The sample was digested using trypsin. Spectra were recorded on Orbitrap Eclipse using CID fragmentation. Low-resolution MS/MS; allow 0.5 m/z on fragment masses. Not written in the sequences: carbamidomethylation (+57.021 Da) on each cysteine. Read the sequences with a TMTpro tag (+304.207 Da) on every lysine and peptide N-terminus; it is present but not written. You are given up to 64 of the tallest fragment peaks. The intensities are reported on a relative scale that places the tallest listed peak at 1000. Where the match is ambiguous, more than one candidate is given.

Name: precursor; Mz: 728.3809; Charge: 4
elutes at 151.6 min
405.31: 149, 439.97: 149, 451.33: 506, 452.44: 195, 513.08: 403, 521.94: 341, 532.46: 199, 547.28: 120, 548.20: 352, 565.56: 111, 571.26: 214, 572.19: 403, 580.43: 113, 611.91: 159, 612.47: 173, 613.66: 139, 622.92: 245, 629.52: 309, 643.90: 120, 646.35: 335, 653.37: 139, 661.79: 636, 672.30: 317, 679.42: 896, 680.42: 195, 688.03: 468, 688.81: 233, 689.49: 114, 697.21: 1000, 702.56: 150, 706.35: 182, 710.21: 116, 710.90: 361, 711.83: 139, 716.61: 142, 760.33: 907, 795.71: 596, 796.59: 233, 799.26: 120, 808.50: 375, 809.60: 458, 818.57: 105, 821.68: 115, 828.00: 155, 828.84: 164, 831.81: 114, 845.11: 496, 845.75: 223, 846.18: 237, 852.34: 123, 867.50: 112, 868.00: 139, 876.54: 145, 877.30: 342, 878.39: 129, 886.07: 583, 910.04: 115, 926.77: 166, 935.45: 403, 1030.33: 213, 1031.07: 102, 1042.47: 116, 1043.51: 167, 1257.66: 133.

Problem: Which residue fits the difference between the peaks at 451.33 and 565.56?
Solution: The interval measures 114.23 and matches asparagine (N), residue mass 114.04.

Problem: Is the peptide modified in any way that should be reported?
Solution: No modification to report.

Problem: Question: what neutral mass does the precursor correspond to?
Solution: That works out to 2909.494 Da: (m/z − 1.00728) × 4.

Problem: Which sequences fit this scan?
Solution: NIFESFVDYVAVEQLDGDNK (prob. 0.99)

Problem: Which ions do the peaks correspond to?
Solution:
m/z 451.33: y1
m/z 452.44: y1 M+1
m/z 532.46: b2
m/z 547.28: y2-H2O or y7²⁺
m/z 565.56: y2
m/z 611.91: y8²⁺
m/z 679.42: b3
m/z 697.21: y10²⁺
m/z 760.33: b10²⁺
m/z 795.71: b11²⁺
m/z 808.50: b4
m/z 828.00: y12²⁺
m/z 845.11: b12²⁺
m/z 852.34: y5
m/z 867.50: a5
m/z 935.45: y14²⁺
m/z 1030.33: b15²⁺
m/z 1042.47: b6

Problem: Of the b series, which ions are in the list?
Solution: b2, b3, b4, b6, b10, b11, b12 and b15.

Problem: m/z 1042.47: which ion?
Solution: The annotation at m/z 1042.47 is b6, which stands for the first 6 residues (NIFESF), charge 1+.

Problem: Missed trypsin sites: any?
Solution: No site was missed.

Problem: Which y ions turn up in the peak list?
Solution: y1, y2, y5, y8, y10, y12 and y14.